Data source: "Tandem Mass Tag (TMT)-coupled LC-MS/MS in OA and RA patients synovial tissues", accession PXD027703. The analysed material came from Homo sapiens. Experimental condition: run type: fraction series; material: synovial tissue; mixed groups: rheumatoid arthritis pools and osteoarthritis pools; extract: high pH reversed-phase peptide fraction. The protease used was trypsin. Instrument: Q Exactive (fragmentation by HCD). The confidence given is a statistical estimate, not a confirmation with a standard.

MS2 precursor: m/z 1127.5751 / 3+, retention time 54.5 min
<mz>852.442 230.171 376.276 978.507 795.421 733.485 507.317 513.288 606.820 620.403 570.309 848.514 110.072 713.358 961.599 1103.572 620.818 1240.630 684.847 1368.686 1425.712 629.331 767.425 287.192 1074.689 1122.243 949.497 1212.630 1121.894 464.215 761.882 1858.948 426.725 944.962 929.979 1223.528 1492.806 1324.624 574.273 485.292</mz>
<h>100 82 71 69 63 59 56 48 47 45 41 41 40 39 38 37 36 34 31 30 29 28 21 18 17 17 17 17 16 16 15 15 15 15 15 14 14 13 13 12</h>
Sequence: (tmt)-GPEGPQGPPGHQGPPGPDEC(cam)EILDIIMK(tmt), confident, 99%
Calculated monoisotopic mass: 3379.6946 Da
Precursor error: +2.6 ppm
Matched intensity: 91%
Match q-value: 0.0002
Source protein: Collagen alpha-1(VI) chain (COL6A1, P12109)
Taxon: Homo sapiens
Measured neutral mass: 3379.703 Da
Assigned peaks: immonium H (110.07), whole tag (230.17), b(1)+ (287.19), y(1)+ (376.28), internal PPGPD (464.22), a(3)+ (485.29), y(2)+ (507.32), b(3)+ (513.29), b(4)+ (570.31), internal PPGHQG (574.27), y(3)+ (620.40), b(11)++ (620.82), b(12)++ (684.85), b(13)++ (713.36), y(4)+ (733.49), b(14)++ (761.88), a(6)+ (767.43), b(6)+ (795.42), y(5)+ (848.51), b(7)+ (852.44), y(14)++ (929.98), b(18)++ (944.96), b(8)+ (949.50), y(6)+ (961.60), y(15)++ (978.51), y(7)+ (1074.69), b(10)+ (1103.57), p-NH3+++ (1121.89), a(11)+ (1212.63), b(11)+ (1240.63), b(24)++ (1324.62), b(12)+ (1368.69), b(13)+ (1425.71), y(10)+ (1492.81), y(14)+ (1858.95)